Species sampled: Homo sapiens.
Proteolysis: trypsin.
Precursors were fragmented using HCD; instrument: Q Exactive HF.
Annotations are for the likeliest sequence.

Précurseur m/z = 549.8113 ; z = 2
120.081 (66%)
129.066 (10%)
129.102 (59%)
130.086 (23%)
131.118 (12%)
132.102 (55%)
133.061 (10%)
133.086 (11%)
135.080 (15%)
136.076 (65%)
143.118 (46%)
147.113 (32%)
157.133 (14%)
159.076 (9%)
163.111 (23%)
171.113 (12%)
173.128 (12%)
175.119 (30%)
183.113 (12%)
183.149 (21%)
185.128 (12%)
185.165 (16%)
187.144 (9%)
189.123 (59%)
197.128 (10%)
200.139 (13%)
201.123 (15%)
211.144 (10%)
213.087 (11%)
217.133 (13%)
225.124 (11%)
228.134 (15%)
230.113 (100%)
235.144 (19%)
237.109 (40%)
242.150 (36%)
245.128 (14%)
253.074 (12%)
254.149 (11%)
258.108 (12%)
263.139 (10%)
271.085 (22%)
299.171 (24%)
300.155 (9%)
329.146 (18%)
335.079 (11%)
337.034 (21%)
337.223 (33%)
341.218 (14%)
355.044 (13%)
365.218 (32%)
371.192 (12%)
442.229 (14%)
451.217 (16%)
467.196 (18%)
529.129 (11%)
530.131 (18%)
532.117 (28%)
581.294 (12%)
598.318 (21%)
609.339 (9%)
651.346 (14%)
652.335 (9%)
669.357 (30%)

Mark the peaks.
y1 = 132.102, y2-H2O = 171.113, y2 = 189.123, a2 = 200.139, b2 = 228.134, y3-H2O = 299.171, y3-NH3 = 300.155, b3 = 341.218, b5-NH3 = 581.294, b5 = 598.318, b6-H2O = 651.346, b6-NH3 = 652.335, b6 = 669.357

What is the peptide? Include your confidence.
QVLQEALQGL (99%)

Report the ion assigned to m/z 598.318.
That's b5 at m/z 598.318, in other words the first 5 residues (QVLQE), charge 1+.

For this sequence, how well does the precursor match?
Taking 549.8113 as the calculated m/z, the error equals 0.0 ppm.